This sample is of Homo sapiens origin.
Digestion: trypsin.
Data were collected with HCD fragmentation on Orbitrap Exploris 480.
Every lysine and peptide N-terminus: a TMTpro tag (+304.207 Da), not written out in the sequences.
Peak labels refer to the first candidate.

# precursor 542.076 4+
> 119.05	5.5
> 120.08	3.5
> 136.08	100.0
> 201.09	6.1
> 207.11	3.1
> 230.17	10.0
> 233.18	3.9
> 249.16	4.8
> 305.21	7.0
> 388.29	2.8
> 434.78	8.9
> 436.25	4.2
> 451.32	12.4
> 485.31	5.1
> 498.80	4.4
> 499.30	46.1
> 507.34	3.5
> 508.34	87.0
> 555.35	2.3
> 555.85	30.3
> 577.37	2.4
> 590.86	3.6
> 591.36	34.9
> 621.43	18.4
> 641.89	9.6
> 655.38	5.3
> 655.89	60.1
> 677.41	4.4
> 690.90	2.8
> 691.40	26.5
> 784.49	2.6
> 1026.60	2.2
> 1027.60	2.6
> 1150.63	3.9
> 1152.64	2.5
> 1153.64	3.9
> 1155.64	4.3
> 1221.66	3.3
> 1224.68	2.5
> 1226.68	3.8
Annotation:
451.32	y1+ +K
508.34	y2+ +G
621.43	y3+ +L
784.49	y4+ +Y
436.25	b1+ +M
434.78	b2++ +K
499.30	b3++ +E
555.85	b4++ +I
591.36	b5++ +A
655.89	b6++ +E
691.40	b7++ +A
201.09	int. AE
136.08	Imm-Y
305.21	intact tag
Rank 1: MKEIAEAYLGK [0.99]
Modifications: only the fixed ones
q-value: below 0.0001
Protein match: Heat shock cognate 71 kDa protein (HSPA8, P11142)
Location: 127-137
Neutral mass: 2164.275 Da
Order taken from the database: none